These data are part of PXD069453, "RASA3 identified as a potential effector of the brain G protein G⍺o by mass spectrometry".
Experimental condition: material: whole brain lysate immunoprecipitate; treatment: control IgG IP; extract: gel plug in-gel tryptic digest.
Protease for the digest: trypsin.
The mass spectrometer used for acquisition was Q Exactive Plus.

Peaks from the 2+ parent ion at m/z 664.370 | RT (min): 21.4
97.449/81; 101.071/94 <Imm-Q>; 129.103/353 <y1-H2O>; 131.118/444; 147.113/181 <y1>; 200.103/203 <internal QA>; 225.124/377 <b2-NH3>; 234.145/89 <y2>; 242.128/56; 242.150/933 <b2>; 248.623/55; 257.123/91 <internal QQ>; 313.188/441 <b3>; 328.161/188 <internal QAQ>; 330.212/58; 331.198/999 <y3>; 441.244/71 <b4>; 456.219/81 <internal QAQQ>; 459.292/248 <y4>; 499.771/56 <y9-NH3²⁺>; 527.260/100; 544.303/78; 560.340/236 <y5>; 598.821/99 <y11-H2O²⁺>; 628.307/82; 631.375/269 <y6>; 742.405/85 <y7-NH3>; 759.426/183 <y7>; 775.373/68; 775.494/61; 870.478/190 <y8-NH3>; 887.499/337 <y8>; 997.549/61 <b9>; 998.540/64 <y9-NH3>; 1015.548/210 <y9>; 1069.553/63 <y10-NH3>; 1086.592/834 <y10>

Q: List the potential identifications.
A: IQAQQQATKPSK
How sure: firm

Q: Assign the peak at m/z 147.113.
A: m/z 147.113 corresponds to y1, i.e. the last residue (K), charge 1+.

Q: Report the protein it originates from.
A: SRC kinase signaling inhibitor 1 (Srcin1, Q9QWI6), residues 1201 to 1212.